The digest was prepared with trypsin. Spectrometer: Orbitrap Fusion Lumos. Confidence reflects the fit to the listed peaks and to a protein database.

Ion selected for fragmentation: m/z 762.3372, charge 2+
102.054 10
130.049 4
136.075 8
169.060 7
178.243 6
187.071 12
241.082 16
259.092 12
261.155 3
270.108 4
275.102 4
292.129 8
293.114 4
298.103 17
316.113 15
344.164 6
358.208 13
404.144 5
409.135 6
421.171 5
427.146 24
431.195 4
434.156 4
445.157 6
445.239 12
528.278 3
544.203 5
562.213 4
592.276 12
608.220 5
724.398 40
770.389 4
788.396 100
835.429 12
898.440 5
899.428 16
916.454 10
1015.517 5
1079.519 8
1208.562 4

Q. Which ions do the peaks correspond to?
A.
* 261.155 = y2 +NK
* 358.208 = y3 +P
* 445.239 = y4 +S
* 592.276 = y5 +M(ox)
* 788.396 = y7 +PV
* 916.454 = y8 +Q
* 1079.519 = y9 +Y
* 1208.562 = y10 +E
* 187.071 = b2 +EG
* 316.113 = b3 +E
* 445.157 = b4 +E
* 608.220 = b5 +Y
* 528.278 = y5-CH4SO
* 724.398 = y7-CH4SO
* 770.389 = y7-H2O
* 898.440 = y8-H2O
* 899.428 = y8-NH3
* 1015.517 = y9-CH4SO
* 169.060 = b2-H2O
* 298.103 = b3-H2O
* 427.146 = b4-H2O
* 102.054 = a1
* 241.082 = internal EE-H2O
* 259.092 = internal EE
* 275.102 = internal EY-H2O
* 292.129 = internal YQ
* 293.114 = internal EY
* 344.164 = internal PVM(ox)
* 421.171 = internal EYQ
* 431.195 = internal PVM(ox)S
* 136.075 = immonium Y

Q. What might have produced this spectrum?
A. {"EGEEYQPVM(ox)SPNK": 0.99}

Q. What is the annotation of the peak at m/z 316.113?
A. Peak m/z 316.113 -> b3: the first 3 residues (EGE), charge 1+.

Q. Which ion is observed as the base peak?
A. m/z 788.396 is assigned as y7, that is, the last 7 residues (PVMSPNK), charge 1+.